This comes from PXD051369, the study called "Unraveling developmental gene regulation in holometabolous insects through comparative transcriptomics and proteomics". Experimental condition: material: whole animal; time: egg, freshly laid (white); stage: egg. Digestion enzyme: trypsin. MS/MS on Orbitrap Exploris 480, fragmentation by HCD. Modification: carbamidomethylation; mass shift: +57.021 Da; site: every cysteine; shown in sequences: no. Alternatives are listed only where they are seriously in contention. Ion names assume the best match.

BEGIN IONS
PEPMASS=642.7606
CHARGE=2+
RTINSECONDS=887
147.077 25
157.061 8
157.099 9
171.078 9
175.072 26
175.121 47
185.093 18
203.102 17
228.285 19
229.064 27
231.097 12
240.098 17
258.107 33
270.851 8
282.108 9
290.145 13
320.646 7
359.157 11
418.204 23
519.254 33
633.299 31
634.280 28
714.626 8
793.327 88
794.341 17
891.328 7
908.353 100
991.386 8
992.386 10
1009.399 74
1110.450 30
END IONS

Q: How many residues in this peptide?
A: Residue count: 11.

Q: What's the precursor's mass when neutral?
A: Evaluating 2 × (m/z − 1.00728) gives 1283.507 Da.

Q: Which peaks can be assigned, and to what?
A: 175.121 y1, 290.145 y2, 418.204 y3, 519.254 y4, 633.299 y5, 793.327 y6, 908.353 y7, 1009.399 y8, 1110.450 y9, 175.072 b2, 891.328 y7-NH3, 991.386 y8-H2O, 992.386 y8-NH3, 157.061 b2-H2O, 258.107 b3-H2O, 359.157 b4-H2O, 147.077 a2, 185.093 internal TT-H2O, 203.102 internal TT

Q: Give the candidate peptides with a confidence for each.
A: SSTTDCNTQDR (confidence 0.99)

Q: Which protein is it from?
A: Low molecular mass lipoprotein PBMHPC-21 (P09337), residues 180 to 190 (shared; other genes: 1).

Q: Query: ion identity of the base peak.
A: m/z: 908.353 | Ion: y7 | Description: the last 7 residues (DCNTQDR), charge 1+